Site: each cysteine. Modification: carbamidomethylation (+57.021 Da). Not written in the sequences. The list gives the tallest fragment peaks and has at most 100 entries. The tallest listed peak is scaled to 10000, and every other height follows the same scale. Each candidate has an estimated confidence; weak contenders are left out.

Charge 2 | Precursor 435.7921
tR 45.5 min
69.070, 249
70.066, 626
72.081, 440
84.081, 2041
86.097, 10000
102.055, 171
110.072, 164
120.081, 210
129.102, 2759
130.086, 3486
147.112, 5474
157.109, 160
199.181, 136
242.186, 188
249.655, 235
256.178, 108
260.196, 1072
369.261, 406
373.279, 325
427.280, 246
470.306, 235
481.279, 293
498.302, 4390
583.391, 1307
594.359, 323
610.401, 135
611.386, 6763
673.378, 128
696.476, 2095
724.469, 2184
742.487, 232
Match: RVIELIK
Chance of being right: 99%
Also possible: none in contention
Elemental formula: C40H75N11O10
Precursor error: -0.2 ppm
Share of listed intensity explained: 96%
Bonds covered: 5 of 6
From protein: Large ribosomal subunit protein uL22 (rplV, A0A9R0U636)
Position in protein: 32-38
Taxon: Amycolatopsis mediterranei
Observed mass: 869.570 Da
Order taken from the database: R1-V2
Fragment annotation: 72.08 -> imm(V), 84.08 -> imm(K-NH3), 86.10 -> imm(L/I), 102.06 -> imm(E), 129.10 -> y1-H2O, 130.09 -> y1-NH3, 147.11 -> y1, 242.19 -> y2-H2O, 249.66 -> b4^2, 256.18 -> b2, 260.20 -> y2, 369.26 -> b3, 373.28 -> y3, 427.28 -> precursor-NH3^2, 470.31 -> a4, 481.28 -> b4-NH3, 498.30 -> b4, 583.39 -> a5, 594.36 -> b5-NH3, 611.39 -> b5, 696.48 -> a6, 724.47 -> b6

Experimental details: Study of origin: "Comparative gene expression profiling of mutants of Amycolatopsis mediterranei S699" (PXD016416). Biological source: Amycolatopsis mediterranei S699. Conditions of this sample: material: cells. The digesting enzyme was trypsin. Mass spectrometer used: Q Exactive.